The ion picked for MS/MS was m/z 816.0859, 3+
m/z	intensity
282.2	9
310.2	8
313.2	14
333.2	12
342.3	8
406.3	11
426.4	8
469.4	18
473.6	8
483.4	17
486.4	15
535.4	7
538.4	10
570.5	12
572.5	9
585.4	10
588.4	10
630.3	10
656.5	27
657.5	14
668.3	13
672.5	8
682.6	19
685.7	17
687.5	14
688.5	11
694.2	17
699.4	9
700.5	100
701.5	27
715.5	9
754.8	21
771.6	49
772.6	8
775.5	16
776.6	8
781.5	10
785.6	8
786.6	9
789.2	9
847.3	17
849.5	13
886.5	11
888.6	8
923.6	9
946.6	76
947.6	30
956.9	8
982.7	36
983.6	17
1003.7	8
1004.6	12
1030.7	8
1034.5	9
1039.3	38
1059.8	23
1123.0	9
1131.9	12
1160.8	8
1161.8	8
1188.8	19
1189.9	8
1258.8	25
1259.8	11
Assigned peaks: y9 946.6 | y19++ 1039.3 | y18++ 982.7 | y9 M+1 947.6 | y12 1258.8 | b9 1059.8 | b4 483.4 | y8 849.5 | y20++ 1131.9 | b5 570.5 | y12 M+1 1259.8 | y4 406.3 | y12++ 630.3 | b6-H2O 715.5 | b17++ 956.9 | a3 342.3 | y5 535.4
Peptide call: AIK[Carbamidomethyl]ISYNPDEPSKPSNIESATK [tentative, 50%]; alternatively [Carbamidomethyl]-AIKISYNPDEPSKPSNIESATK [speculative, 25%]; alternatively anything else [speculative, 25%]
Measured neutral mass: 2445.236 Da

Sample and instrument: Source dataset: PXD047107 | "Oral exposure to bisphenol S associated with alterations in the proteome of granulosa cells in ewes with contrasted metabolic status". Species sampled: Ovis aries. The study examines how chronic oral bisphenol S exposure (0 or 50 µg/kg/day) affects the granulosa cell proteome of ewes on restricted or well-fed diets, in a 2x2 design with 4 pooled biological replicates per group. Experimental condition: strain: Ile-de-France; material: granulosa cells from preovulatory follicles; fraction: gel band 3. The proteins underwent trypsin digestion. Recorded on LTQ Orbitrap Velos. Fragment m/z values are accurate only to about 0.5.